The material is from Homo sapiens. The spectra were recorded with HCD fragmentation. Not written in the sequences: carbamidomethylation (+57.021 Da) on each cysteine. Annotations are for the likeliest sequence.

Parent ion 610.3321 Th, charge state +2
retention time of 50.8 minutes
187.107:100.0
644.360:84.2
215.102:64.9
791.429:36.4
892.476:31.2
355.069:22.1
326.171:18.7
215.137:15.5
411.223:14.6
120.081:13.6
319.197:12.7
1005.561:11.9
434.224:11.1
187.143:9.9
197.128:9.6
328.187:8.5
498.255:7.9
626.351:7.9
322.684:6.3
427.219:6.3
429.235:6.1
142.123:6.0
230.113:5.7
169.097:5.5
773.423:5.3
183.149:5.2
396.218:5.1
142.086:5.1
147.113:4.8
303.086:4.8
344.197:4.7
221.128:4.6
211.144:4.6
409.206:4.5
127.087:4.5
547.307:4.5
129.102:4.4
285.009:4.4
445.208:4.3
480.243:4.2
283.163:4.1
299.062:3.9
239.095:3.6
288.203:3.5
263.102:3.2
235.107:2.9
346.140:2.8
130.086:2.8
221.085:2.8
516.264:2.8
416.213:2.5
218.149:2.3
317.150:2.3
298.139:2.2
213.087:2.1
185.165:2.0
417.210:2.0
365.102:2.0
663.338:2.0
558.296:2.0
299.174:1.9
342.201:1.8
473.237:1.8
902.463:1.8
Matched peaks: y1 +K = 147.113; y2 +A = 218.149; y3 +T = 319.197; y4 +D = 434.224; y5 +L = 547.307; y6 +P = 644.360; y6 2+ = 322.684; y7 +F = 791.429; y7 2+ = 396.218; y8 +T = 892.476; y9 +I = 1005.561; b2 +DV = 215.102; b3 +I = 328.187; b4 +T = 429.235; y1-H2O = 129.102; y1-NH3 = 130.086; y4-H2O = 416.213; y6-H2O = 626.351; y7-H2O = 773.423; b4-H2O = 411.223; b5-H2O = 558.296; a2 = 187.107; PL-CO internal = 183.149; IT-CO internal = 187.143; IT-H2O internal = 197.128; PL internal = 211.144; IT internal = 215.137; PLD internal = 326.171; PLDT internal = 427.219; FPLD internal = 473.237; PLDTA internal = 498.255; immonium F = 120.081
ID: DVITFPLDTAK - almost certain
PTMs: none; Molecular formula: C56H90N12O18; Precursor error: +0.0 ppm; Matched intensity: 80%; Source protein: Mitochondrial brown fat uncoupling protein 1 (UCP1, P25874); Observed mass: 1218.650 Da; Residues the ladder does not order: D1-V2